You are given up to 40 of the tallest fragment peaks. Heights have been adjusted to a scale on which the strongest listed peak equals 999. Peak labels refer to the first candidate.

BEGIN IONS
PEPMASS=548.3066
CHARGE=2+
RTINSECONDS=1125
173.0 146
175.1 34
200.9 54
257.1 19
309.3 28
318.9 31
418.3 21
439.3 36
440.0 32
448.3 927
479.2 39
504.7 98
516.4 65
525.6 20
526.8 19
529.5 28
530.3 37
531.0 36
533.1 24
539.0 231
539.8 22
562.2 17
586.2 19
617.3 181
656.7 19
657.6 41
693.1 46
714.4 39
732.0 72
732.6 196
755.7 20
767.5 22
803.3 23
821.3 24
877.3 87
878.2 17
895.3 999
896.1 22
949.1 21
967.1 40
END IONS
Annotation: {"516.4": "y4", "617.3": "y5 +T", "309.3": "y5++", "732.6": "y6 +D", "895.3": "y7 +Y", "448.3": "y7++", "504.7": "y8++ +I", "200.9": "b2 +SI", "479.2": "b4 +YD", "693.1": "b6 +TI", "821.3": "b7 +Q", "257.1": "y2-H2O", "877.3": "y7-H2O", "562.2": "b5-H2O", "803.3": "b7-H2O", "173.0": "a2", "539.0": "prec-H2O++"}
Putative peptide: SIYDTIQKK, 0.99
Chemical formula: C49H82N12O16
Theoretical neutral mass: 1094.5972 Da
Error: +1.3 ppm
Backbone bonds with an ion: 7 of 8
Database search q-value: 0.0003
Source protein: Alanine--glyoxylate transaminase (Amuc_0703, B2UQ05)
Protein's organism: Akkermansia muciniphila
Precursor neutral mass: 1094.599 Da
Residues the ladder does not order: none

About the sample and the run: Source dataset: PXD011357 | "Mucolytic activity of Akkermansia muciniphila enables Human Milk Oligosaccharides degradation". In terms of species, the sample is from Akkermansia muciniphila ATCC BAA-835. The study asks whether Akkermansia muciniphila can grow on human milk and degrade human milk oligosaccharides using its mucin-degrading enzymes. Label-free proteomics compared cells grown in basal medium with purified mucin (15 h) against cells grown with 10% human milk (48 h), with 4 biological replicates each and each gel lane cut into three slices. The sample: strain: Muc T (ATCC BAA-835); material: cells; genotype: wild type; medium: basal medium with 0.5% purified mucin; time: 15 h. Enzyme: trypsin. The spectra come from LTQ Orbitrap, and fragmentation was by CID. Fragment m/z values are accurate only to about 0.5.